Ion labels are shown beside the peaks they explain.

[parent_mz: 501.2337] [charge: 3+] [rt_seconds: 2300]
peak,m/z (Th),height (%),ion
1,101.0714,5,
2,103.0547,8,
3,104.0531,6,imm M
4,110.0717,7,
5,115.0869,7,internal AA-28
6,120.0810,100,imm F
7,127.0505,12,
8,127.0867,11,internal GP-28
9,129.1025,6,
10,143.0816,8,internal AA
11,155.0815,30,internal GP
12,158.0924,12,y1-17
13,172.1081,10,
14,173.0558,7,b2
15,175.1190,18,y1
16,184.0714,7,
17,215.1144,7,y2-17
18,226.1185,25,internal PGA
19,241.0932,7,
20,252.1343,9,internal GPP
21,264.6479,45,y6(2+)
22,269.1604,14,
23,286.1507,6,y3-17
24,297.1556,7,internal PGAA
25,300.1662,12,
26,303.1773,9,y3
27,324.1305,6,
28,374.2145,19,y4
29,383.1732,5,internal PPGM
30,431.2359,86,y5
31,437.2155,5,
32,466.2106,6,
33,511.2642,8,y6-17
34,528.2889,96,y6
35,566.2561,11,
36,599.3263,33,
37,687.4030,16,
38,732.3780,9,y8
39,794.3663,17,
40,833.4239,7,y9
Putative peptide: GDGGPPGMTGFPGAAGR, 99%
Chemical formula: C63H96N20O21S
Protein: Collagen alpha-2(I) chain (COL1A2, P08123)
Location: 778-794
Organism: Homo sapiens
Precursor neutral mass: 1500.679 Da

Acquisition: Sample: Homo sapiens. Sample details: strain: normal human dermal fibroblasts (primary); material: cell culture supernatant (secreted proteins); treatment: untreated control; method: label-free DDA, Q Exactive. Cleavage enzyme: trypsin. Fragmentation used: HCD.